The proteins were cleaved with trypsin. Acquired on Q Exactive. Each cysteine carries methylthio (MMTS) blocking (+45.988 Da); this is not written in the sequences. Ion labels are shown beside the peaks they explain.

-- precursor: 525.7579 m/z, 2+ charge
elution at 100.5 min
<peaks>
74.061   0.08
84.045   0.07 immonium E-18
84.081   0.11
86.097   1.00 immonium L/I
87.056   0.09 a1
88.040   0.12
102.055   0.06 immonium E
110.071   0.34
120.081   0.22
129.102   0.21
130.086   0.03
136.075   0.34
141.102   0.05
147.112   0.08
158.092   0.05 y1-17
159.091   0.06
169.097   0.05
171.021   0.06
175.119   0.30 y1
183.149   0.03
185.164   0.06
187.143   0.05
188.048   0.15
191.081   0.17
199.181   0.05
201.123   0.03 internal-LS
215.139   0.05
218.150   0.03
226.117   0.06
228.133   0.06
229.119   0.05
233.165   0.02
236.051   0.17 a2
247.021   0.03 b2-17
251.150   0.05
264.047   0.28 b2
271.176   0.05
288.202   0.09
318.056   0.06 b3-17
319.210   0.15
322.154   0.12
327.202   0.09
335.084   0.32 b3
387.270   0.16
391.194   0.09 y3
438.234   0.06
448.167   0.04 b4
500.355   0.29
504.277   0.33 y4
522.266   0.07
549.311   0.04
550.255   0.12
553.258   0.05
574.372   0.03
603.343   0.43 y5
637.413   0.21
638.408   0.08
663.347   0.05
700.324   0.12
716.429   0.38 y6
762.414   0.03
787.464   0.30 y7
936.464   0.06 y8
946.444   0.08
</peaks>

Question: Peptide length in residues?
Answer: It has 9 residues.

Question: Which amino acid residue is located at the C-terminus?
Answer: It is arginine (R).

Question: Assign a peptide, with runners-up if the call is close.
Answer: NCALVLSER
Reliability: 99%
Other contenders: none close

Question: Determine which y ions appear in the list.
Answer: y1, y3, y4, y5, y6, y7 and y8.